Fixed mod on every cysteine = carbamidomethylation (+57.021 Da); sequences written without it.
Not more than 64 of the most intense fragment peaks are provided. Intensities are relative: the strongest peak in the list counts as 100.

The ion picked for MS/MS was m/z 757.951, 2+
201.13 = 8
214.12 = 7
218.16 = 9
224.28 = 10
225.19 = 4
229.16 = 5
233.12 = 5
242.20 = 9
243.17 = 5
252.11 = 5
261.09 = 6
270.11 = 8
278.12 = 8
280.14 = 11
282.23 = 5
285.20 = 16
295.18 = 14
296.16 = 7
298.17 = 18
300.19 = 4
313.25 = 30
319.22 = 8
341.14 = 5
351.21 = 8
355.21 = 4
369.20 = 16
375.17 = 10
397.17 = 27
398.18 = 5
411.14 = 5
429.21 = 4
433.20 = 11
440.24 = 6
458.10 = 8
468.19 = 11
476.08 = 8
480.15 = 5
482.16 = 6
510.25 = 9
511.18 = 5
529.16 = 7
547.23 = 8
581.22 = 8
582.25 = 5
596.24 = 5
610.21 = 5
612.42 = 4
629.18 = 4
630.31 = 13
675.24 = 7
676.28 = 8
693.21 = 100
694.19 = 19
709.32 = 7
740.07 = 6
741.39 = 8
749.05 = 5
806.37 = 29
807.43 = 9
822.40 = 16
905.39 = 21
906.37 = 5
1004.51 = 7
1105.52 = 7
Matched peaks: 218.16 y2+ +AK; 319.22 y3+ +T; 433.20 y4+ +N; 596.24 y5+ +Y; 693.21 y6+ +P; 806.37 y7+ +I; 905.39 y8+ +V; 1004.51 y9+ +V; 1105.52 y10+ +T; 242.20 b2+ +KI; 313.25 b3+ +A; 610.21 b6+ +PTV; 709.32 b7+ +V; 822.40 b8+ +I; 201.13 y2-NH3+; 675.24 y6-H2O+; 676.28 y6-NH3+; 224.28 b2-H2O+; 295.18 b3-H2O+; 214.12 a2+; 285.20 a3+; 749.05 prec-H2O++; 694.19 y6+ isotope; 807.43 y7+ isotope; 906.37 y8+ isotope
Interpretation: KIAPTVVIPYNTAK
Confidence: confident, 99%
Molecular formula: C71H119N17O19; Theoretical neutral mass: 1513.8868 Da; Bond coverage: 11 of 13; Source protein: Iron(3+)-hydroxamate-binding protein YxeB (yxeB, P54941); Residues: 128-141; Observed mass: 1513.887 Da; Order not fixed by the main ion series: K1-I2, A13-K14

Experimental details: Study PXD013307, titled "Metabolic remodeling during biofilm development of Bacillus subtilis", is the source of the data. Source organism: Bacillus subtilis subsp. subtilis NCIB 3610 = ATCC 6051 = DSM 10. The digesting enzyme was trypsin. Spectra were acquired by HCD fragmentation. Fragments were measured at unit resolution, so match them within 0.5 m/z.